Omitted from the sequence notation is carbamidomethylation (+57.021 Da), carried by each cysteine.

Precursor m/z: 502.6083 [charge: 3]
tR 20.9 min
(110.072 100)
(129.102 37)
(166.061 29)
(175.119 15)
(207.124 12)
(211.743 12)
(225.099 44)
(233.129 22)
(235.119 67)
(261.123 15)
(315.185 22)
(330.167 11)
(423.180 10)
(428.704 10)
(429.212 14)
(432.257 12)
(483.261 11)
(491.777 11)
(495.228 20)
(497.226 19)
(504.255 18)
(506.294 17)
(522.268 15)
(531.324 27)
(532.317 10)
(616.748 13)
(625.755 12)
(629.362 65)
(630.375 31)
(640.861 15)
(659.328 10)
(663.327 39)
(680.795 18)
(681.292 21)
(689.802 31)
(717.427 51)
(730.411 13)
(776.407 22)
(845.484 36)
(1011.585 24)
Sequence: PHPYPALTPEQKK, probability 99%
Share of listed intensity explained: 51%; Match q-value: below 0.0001; Organism: Mus musculus; Residues whose order the peaks leave open: P1-H2, P3-Y4, P5-A6, E10-K13
Annotated peaks:
imm(H) 110.072
y1-H2O 129.102
a2 207.124
internal-PY-CO 233.129
b2 235.119
internal-PY 261.123
y5++ 315.185
internal-PYPA 429.212
b4 495.228
y9++ 506.294
y4 532.317
y5 629.362
b6 663.327
y6 730.411
b7 776.407
y9 1011.585
Probably mixed in: HSPSIHQSVVAVSR (3+), giving y1 175.119, b2 225.099, y4 432.257, b5 522.268, y5 531.324, b6 659.328, y7 717.427, y8 845.484

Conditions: The sample originates from Mus musculus. Enzymatic digestion was performed using trypsin. Precursors were fragmented using HCD; instrument: Q Exactive HF.